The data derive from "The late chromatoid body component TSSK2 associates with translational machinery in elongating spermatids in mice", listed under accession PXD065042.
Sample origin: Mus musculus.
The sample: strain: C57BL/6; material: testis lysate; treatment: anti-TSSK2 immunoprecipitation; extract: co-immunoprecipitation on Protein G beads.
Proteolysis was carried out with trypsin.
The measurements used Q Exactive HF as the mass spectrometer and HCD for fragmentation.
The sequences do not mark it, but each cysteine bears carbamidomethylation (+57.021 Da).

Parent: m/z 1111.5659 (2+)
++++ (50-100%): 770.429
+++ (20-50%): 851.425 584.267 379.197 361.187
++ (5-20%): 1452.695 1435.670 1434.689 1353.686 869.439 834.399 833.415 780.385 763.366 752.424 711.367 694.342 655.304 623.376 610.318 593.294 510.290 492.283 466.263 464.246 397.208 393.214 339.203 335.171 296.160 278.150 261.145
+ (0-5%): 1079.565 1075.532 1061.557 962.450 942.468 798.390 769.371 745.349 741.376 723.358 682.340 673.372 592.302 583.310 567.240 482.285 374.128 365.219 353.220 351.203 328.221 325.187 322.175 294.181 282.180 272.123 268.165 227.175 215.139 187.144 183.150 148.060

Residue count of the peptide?
22 amino acid residues.

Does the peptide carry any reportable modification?
No, none to report.

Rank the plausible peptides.
QPIAAETSAPINSGDPPTTILE
Confidence: confident, 99%

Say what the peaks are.
| m/z | ion |
|---|---|
| 148.060 | y(1) |
| 187.144 | int(TI-CO) |
| 215.139 | int(TI) |
| 227.175 | int(IL) |
| 261.145 | y(2) |
| 272.123 | int(AAE) |
| 278.150 | int(PPT-H2O) |
| 282.180 | int(PIA) |
| 296.160 | int(PPT) |
| 322.175 | b(3)-NH3 |
| 325.187 | int(PIN) |
| 328.221 | int(TIL) |
| 339.203 | b(3) |
| 353.220 | int(PIAA) |
| 374.128 | int(NSGD) |
| 393.214 | b(4)-NH3 |
| 397.208 | int(PPTT) |
| 464.246 | b(5)-NH3 |
| 510.290 | int(PPTTI) |
| 583.310 | int(PIAAET) |
| 584.267 | int(PINSGD) |
| 592.302 | b(6)-H2O |
| 593.294 | b(6)-NH3 |
| 610.318 | b(6) |
| 623.376 | int(PPTTIL) |
| 673.372 | y(6) |
| 694.342 | b(7)-NH3 |
| 711.367 | b(7) |
| 752.424 | y(7)-H2O |
| 770.429 | y(7) |
| 780.385 | b(8)-H2O |
| 798.390 | b(8) |
| 851.425 | b(9)-H2O |
| 869.439 | b(9) |
| 942.468 | y(9) |
| 1061.557 | b(11)-H2O |
| 1079.565 | b(11) |
| 1353.686 | y(13) |
| 1434.689 | b(15)-H2O |
| 1435.670 | b(15)-NH3 |
| 1452.695 | b(15) |

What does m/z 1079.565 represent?
The ion at m/z 1079.565 is b(11), corresponding to the first 11 residues (QPIAAETSAPI), charge 1+.